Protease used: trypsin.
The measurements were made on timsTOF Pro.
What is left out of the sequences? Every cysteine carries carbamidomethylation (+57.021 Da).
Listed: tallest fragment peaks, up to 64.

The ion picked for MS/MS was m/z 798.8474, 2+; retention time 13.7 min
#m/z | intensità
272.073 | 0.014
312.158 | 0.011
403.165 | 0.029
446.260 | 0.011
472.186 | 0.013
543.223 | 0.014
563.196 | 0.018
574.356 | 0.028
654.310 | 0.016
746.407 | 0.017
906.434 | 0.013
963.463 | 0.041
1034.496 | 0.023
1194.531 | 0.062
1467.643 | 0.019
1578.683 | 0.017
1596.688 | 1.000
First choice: (ac)-SCLCAGCGDKGEIK - 99%
Modifications: acetylation on the N-terminus; Formula: C62H105N19O24S3; Monoisotopic mass: 1595.6742 Da; Precursor mass error: +3.8 ppm; Share of listed intensity explained: 96%; Residues the ladder does not order: G8-D9, G11-K14
Interpreted peaks: 1596.688 -> prec; 1194.531 -> y11; 963.463 -> y9; 403.165 -> b3; 574.356 -> y5; 1034.496 -> y10; 1467.643 -> y13; 563.196 -> b4; 746.407 -> y7; 654.310 -> y12++; 272.073 -> b2-H2O; 906.434 -> y8; 446.260 -> y4